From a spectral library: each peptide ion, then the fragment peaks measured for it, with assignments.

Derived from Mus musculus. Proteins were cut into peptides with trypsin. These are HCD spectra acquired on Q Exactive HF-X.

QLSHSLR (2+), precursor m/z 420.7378
60.0453 95 imm. S
70.0658 251
72.0815 292
84.0450 248 imm. Q-NH3
84.0814 216
86.0971 434 imm. L/I
110.0717 469 imm. H
129.1025 332
136.0758 377
175.1189 347 y1
196.1445 505
197.1284 392
214.1549 388 a2
224.1395 201 b2-H2O
225.0978 138 internal-SH
226.0823 86
256.6499 279 y4++
288.2030 103 y2
300.1671 256 y5++
311.1716 80 b3-H2O
322.1863 285
375.2351 528 y3
403.2180 242
411.7328 795 precursor-H2O++
412.2265 999 precursor-NH3++
435.2690 136
512.2942 244 y4
536.2463 46 b5-NH3
581.3144 65 y5-H2O
584.3043 57
598.3287 115
599.3262 708 y5
620.3508 20
622.3298 31
712.4005 103
723.3467 41
738.4166 21
ID confidence: 99%

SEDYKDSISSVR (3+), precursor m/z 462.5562
98.0605 16
120.0810 389
129.1024 999
136.0757 364 imm. Y
169.1336 623
175.1191 642 y1
189.0871 485 a2
203.0663 305
217.0818 250 b2
217.1368 152
231.0611 145
251.1023 177
272.1712 159
332.1093 97 b3
341.0193 77
359.0285 582
360.7056 467
425.2153 151
429.0883 270
446.2520 161 y8++
448.2516 650 y4
492.2680 161
524.2827 538
534.2692 180
572.2755 146
577.9496 208
623.3517 209
624.3467 124
648.3707 128 y6
692.3868 134
694.3444 79
695.3514 93
715.3405 44
720.4038 243
763.3937 301 y7
787.3599 44
807.3167 37 b7-H2O
809.3967 101
825.3237 62 b7
891.4860 38 y8
916.4058 17
ID confidence: 99%

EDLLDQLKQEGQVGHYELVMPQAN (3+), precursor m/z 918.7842
198.0880 30
198.1238 155 internal-PQ-CO
204.0984 238 y2
216.0982 118
226.1189 999 internal-PQ
245.0766 128 b2
297.1558 461 internal-PQA
314.1448 66 y3-H2O
332.1568 65 y3
357.1608 101 internal-MPQ
358.1616 231 b3
384.1507 127
395.1550 58
402.1623 107
412.1825 372 y4-NH3
428.1969 60 internal-MPQA
429.2093 867 y4
501.2309 157
502.3243 32
560.2498 197 y5
568.2612 75 b5-H2O
586.2706 66 b5
600.2762 59
634.2419 43
671.3438 30
696.3187 64 b6-H2O
699.3479 106 b12++
714.3278 99 b6
792.3912 28
798.4248 46
812.4717 270
827.4166 138 b7
845.9312 124 b15++
847.9908 140
978.5417 185
991.9780 409 b17++
1048.5183 520 b18++
1098.0541 627 b19++
1129.0923 372
1155.0615 104 b20-NH3++
1163.5806 270 b20++
1212.6052 74 b10
1240.5938 65 y11-H2O
1269.6260 83 b11
1299.7571 99
1364.7043 38
1368.6919 120
1371.6562 34
1382.6895 42
1481.7808 59
1482.7483 49
1483.7299 29
1496.7565 64 b13
1497.7789 46
1499.7334 89
1553.7747 42 b14
1612.8228 47
1613.8053 36
1623.9336 263
1625.8180 46
1694.9753 48
1724.8591 66
1855.9175 55
1856.8802 47
ID confidence: 99%

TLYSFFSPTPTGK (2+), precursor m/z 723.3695
110.0716 435
120.0809 999 imm. F
129.1023 692 y1-H2O
136.0756 832 imm. Y
175.1190 335
187.1441 946 a2
201.1240 78
207.1124 99 internal-SF-CO
215.1391 488 b2
217.0984 96 internal-SF-H2O
228.1342 102
235.1091 82 internal-SF
300.3183 51
306.1461 37
315.1668 61
378.2044 52 b3
380.1576 49
384.2241 62 y4-H2O
402.2345 376 y4
405.1779 36
431.2349 33
447.2227 39 b4-H2O
485.2810 82
512.2975 67
561.3225 28
569.3102 34
582.3243 53 y6-H2O
586.3313 169
600.3356 243 y6
631.0713 45
631.4045 54
687.3671 253 y7
714.3932 78
813.4600 150
814.9655 185
834.4370 200 y8
851.9677 88
864.5015 180
928.5319 108
957.0247 49
972.0449 285
981.4991 107 y9
1000.5302 29
1031.5564 62
1056.6241 69
1068.5350 196 y10
1071.5354 31
1111.6123 16
1132.5980 26
1203.0815 20
1213.5903 21 y11-H2O
1226.7129 23
1231.5940 163 y11
ID confidence: 99%

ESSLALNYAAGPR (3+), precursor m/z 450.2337
120.0810 85
129.1024 82
136.0757 266 imm. Y
175.1191 104 y1
187.1442 149
199.1807 58
205.9871 66
215.1389 71
217.0701 63
233.9820 999
251.9926 284
278.0082 448
306.0035 109
312.1659 26 y3-NH3
329.1928 77 y3
371.1929 26
383.2022 18 y4-NH3
399.1870 38 b4-H2O
400.2307 212 y4
470.2240 40 b5-H2O
471.2694 104 y5
501.3165 11
561.3170 16
572.3434 17
583.3076 12 b6-H2O
585.3528 19
620.4228 21
634.3310 45 y6
675.3599 73
684.4199 25
685.4295 32
748.3747 20 y7
788.4469 19
ID confidence: 99%